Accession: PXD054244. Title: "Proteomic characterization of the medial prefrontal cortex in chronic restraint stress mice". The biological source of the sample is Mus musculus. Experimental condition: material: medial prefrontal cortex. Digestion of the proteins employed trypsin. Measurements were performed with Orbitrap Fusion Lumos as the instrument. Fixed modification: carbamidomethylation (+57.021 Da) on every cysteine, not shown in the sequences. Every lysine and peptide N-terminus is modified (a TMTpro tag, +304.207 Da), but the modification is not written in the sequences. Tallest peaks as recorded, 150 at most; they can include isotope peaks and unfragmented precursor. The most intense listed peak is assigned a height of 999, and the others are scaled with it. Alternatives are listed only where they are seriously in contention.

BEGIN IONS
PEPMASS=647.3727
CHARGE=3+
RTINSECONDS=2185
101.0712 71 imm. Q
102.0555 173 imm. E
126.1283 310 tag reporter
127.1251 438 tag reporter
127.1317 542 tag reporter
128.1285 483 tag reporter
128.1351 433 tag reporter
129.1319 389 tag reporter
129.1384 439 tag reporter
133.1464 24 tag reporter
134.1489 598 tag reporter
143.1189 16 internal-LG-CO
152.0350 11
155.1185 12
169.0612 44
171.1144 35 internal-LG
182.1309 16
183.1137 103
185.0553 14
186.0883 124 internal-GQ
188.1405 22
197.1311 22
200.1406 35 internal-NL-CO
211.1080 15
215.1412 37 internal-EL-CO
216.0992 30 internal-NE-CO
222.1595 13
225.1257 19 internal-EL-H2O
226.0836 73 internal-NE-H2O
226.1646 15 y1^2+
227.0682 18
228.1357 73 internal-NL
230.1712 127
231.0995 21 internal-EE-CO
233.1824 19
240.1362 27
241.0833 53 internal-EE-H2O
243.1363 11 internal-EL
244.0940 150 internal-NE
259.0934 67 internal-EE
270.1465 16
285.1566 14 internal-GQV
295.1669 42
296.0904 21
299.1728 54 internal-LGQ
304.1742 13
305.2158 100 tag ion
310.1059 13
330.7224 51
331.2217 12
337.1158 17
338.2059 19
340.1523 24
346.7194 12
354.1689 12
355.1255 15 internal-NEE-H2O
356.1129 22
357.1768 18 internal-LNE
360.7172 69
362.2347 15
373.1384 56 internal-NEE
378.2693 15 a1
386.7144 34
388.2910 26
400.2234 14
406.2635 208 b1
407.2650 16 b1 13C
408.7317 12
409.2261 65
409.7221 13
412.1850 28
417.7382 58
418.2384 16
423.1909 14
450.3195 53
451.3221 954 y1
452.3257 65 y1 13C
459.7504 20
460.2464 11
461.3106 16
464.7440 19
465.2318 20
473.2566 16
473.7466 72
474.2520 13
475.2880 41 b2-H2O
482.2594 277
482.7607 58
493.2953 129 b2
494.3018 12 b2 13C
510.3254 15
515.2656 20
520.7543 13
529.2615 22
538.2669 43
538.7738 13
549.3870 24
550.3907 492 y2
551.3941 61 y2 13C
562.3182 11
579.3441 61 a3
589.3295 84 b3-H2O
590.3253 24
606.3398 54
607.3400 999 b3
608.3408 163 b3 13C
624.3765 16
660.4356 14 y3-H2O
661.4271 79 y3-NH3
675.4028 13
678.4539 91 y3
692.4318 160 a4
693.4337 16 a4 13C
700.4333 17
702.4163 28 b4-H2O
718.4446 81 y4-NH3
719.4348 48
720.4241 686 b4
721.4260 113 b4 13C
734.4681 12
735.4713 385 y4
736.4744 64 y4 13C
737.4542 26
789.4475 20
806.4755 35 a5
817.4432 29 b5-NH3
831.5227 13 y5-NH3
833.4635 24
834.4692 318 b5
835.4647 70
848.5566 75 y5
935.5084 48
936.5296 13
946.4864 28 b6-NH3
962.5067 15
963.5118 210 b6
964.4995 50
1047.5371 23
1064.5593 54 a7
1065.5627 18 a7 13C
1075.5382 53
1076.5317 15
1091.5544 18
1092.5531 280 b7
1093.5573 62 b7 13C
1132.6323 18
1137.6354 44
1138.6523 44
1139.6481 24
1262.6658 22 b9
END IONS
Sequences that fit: {"TSNLNEELGQVK": "confident, 99%"}
PTMs: only the fixed ones; Monoisotopic mass: 1939.0872 Da; Precursor error: +4.7 ppm; Intensity explained: 81%; Neutral mass: 1939.096 Da; Order not fixed by the main ion series: none